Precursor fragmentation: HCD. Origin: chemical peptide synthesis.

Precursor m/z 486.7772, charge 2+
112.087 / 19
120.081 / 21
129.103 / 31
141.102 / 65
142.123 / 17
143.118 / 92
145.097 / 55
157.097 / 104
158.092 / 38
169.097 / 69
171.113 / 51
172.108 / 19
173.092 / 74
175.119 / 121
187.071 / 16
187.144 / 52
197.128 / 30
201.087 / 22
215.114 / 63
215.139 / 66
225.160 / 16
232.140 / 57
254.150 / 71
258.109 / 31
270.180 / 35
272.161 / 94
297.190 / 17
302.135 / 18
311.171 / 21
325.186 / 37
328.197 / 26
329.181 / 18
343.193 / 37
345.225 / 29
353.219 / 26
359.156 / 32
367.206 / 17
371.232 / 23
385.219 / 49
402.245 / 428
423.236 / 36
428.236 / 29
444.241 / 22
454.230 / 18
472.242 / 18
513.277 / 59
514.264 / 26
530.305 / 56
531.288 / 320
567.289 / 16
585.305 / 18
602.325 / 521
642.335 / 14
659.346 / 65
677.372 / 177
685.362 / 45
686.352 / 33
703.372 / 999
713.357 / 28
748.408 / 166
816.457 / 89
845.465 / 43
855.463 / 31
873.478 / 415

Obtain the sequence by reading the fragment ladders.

With m/z 486.7772 and charge 2+, the precursor has a neutral mass of 971.540 Da.

y fragments, read from the C-terminus, starting with one water and one proton (19.018):
y1 175.119: +156.101 = R
y2 232.140: +57.021 = G
y3 345.225: +113.085 = L/I
y4 402.245: +57.020 = G
y5 531.288: +129.043 = E
y6 602.325: +71.037 = A
y7 703.372: +101.047 = T
y8 816.457: +113.085 = L/I
y9 873.478: +57.021 = G
Remainder from the last y ion to MH+: 99.07 = V

b series | from N-terminus | start H+ (1.007):
b? 157.097: +156.090 = tentatively R, or G + V, order unknown
b? 270.180: +113.083 = L/I
b? 371.232: +101.052 = T

The spectrum matches VGITAEGLGR, whose calculated mass is 971.540 Da. The mass differences alone cannot distinguish L from I.

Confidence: 0.99
Peaks accounted for:
112.087  R-17 immonium
129.103  a2
143.118  internal-GI-28
145.097  internal-TA-28
157.097  b2
158.092  y1-17
171.113  internal-GI
173.092  internal-TA
175.119  y1
187.071  internal-EG
187.144  internal-IT-28
197.128  internal-IT-18
201.087  internal-AE
215.114  y2-17
215.139  internal-IT
232.140  y2
254.150  internal-GIT-18
258.109  internal-AEG
270.180  b3
272.161  internal-GIT
302.135  internal-TAE
328.197  y3-17
345.225  y3
353.219  b4-18
359.156  internal-TAEG
371.232  b4
385.219  y4-17
402.245  y4
428.236  y9-18^2
513.277  y5-18
514.264  y5-17
531.288  y5
602.325  y6
685.362  y7-18
686.352  y7-17
703.372  y7
816.457  y8
855.463  y9-18
873.478  y9